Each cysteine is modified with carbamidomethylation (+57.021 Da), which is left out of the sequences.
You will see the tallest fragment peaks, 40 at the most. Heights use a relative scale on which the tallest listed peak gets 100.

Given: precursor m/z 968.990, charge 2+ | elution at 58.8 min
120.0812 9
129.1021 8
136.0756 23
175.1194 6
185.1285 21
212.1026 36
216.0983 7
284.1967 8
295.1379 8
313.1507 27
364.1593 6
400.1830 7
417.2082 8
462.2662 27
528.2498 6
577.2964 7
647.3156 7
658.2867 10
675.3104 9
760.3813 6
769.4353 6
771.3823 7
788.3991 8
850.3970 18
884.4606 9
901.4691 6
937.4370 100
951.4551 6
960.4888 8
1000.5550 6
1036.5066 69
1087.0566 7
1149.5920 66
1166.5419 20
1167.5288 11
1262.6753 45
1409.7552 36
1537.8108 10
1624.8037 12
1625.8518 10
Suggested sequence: PNTSQFLLVSSWDTSVR (prob. 0.99)
Modifications: none; Elemental formula: C86H133N23O28; Theoretical neutral mass: 1935.9690 Da; Intensity explained: 79%; Backbone bonds with an ion: 12 of 16; Source protein: Mitotic checkpoint protein BUB3 (BUB3, O43684); Position in protein: 24-40; Taxon: Homo sapiens; Precursor neutral mass: 1935.965 Da
Peak assignments: imm F (120.0812), y1+ (175.1194), b2+ (212.1026), internal NT (216.0983), b3-H2O+ (295.1379), b3+ (313.1507), b4+ (400.1830), y4+ (462.2662), b5+ (528.2498), y5+ (577.2964), a6+ (647.3156), b6-NH3+ (658.2867), b6+ (675.3104), b7-NH3+ (771.3823), b7+ (788.3991), y7+ (850.3970), b8-NH3+ (884.4606), b8+ (901.4691), y8+ (937.4370), parent-NH3++ (960.4888), b9+ (1000.5550), y9+ (1036.5066), y10+ (1149.5920), y11+ (1262.6753), y12+ (1409.7552), y13+ (1537.8108)

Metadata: Sample from Homo sapiens. The peptide ions were fragmented by HCD.